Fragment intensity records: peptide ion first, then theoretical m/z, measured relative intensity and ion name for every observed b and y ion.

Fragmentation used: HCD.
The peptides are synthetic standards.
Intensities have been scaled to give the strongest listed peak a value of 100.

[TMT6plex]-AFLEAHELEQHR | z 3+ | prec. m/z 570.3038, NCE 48
(175.119,53.0) <y1+>
(301.207,68.0) <b1+>
(312.178,12.0) <y2+>
(440.236,16.0) <y3+>
(448.276,100.0) <b2+>
(449.753,5.0) <b6++>
(474.736,1.0) <y7++>
(514.274,3.0) <b7++>
(561.360,58.0) <b3+>
(569.279,10.0) <y4+>
(682.363,21.0) <y5+>
(690.402,82.0) <b4+>
(761.440,28.0) <b5+>
(811.406,18.0) <y6+>
(948.465,3.0) <y7+>
(1019.502,1.0) <y8+>

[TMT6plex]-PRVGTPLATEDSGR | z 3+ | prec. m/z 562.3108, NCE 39
(175.119,20.0) <y1+>
(232.140,4.0) <y2+>
(242.166,10.0) <b2++>
(291.700,1.0) <b3++>
(319.172,100.0) <y3+>
(320.211,4.0) <b4++>
(332.648,2.0) <y6++>
(370.734,16.0) <b5++>
(419.261,17.0) <b6++>
(434.199,21.0) <y4+>
(473.235,5.0) <y9++>
(475.803,39.0) <b7++>
(483.324,1.0) <b2+>
(511.321,29.0) <b8++>
(561.845,11.0) <b9++>
(563.242,15.0) <y5+>
(626.367,7.0) <b10++>
(639.414,1.0) <b4+>
(664.290,30.0) <y6+>
(683.880,28.0) <b11++>
(727.396,2.0) <b12++>
(735.327,38.0) <y7+>
(740.462,8.0) <b5+>
(755.907,5.0) <b13++>
(848.411,11.0) <y8+>
(945.464,10.0) <y9+>
(950.598,4.0) <b7+>
(1021.636,2.0) <b8+>
(1103.533,1.0) <y11+>
(1202.601,1.0) <y12+>

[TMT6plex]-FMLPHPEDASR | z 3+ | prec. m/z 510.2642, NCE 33
(175.119,7.0) <y1+>
(333.188,17.0) <y3+>
(337.659,50.0) <y6++>
(377.239,7.0) <b1+>
(406.188,2.0) <y7++>
(428.241,16.0) <b5++>
(448.215,16.0) <y4+>
(454.715,4.0) <y8++>
(508.279,33.0) <b2+>
(511.257,1.0) <y9++>
(541.289,1.0) <b7++>
(577.258,16.0) <y5+>
(598.802,6.0) <b8++>
(621.363,100.0) <b3+>
(634.321,2.0) <b9++>
(674.310,99.0) <y6+>
(677.837,2.0) <b10++>
(718.416,8.0) <b4+>
(811.369,5.0) <y7+>
(855.475,10.0) <b5+>
(908.422,4.0) <y8+>

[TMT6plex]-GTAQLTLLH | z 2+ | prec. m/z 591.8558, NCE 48
(156.077,78.0) <y1+>
(269.161,6.0) <y2+>
(287.192,6.0) <b1+>
(388.239,21.0) <b2+>
(459.276,45.0) <b3+>
(587.335,100.0) <b4+>
(700.419,28.0) <b5+>
(801.467,10.0) <b6+>

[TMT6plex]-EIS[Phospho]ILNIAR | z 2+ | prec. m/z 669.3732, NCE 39
(175.119,100.0) <y1+>
(246.156,16.0) <y2+>
(359.213,69.0) <b1+>
(472.297,23.0) <b2+>
(473.283,18.0) <y4+>
(586.367,14.0) <y5+>
(699.451,19.0) <y6+>
(865.463,8.0) <b5+>
(979.506,4.0) <b6+>